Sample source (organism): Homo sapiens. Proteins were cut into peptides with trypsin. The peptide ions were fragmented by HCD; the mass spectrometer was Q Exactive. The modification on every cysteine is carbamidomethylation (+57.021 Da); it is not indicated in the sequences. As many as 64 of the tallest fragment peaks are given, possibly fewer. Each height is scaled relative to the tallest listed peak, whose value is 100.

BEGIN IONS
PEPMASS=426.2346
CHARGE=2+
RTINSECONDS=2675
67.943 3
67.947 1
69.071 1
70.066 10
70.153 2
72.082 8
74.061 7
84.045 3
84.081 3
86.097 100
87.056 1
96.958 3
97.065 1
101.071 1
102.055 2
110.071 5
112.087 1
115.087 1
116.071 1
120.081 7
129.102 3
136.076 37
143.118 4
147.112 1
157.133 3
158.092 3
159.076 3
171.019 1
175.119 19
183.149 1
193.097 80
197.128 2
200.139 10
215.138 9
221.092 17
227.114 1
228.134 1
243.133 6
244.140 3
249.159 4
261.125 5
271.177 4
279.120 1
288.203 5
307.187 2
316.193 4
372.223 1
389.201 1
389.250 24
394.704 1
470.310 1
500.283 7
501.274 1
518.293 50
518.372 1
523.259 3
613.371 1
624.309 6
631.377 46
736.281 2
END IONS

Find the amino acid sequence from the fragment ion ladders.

The precursor appears at m/z 426.2346 with charge 2+; its neutral mass is 850.455 Da.

y ladder (C-terminus first), start = water + proton (19.018):
y1 175.119: +156.101 = R
y2 288.203: +113.084 = L/I
y3 389.250: +101.047 = T
y4 518.293: +129.043 = E
y5 631.377: +113.084 = L/I
MH+ exceeds the last y ion by 220.08, corresponding to maybe G + Y; order not shown

That gives [220.08]LETLR; these steps do not settle the rest. Read L as L or I.

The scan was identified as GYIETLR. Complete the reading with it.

GY accounts for the 220.08 gap (calc. 220.085).
Total: 850.455 Da calculated, 850.455 Da from the precursor.

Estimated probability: 99%
Annotation: 175.119 = y1 | 288.203 = y2 | 389.250 = y3 | 518.293 = y4 | 631.377 = y5 | 316.193 = y5++ | 221.092 = b2 | 158.092 = y1-NH3 | 271.177 = y2-NH3 | 372.223 = y3-NH3 | 500.283 = y4-H2O | 613.371 = y5-H2O | 307.187 = y5-H2O++ | 193.097 = a2 | 197.128 = internal-TL-H2O | 215.138 = internal-TL | 243.133 = internal-IE | 74.061 = imm T | 84.045 = imm E-H2O | 86.097 = imm L/I | 102.055 = imm E | 112.087 = imm R-NH3 | 136.076 = imm Y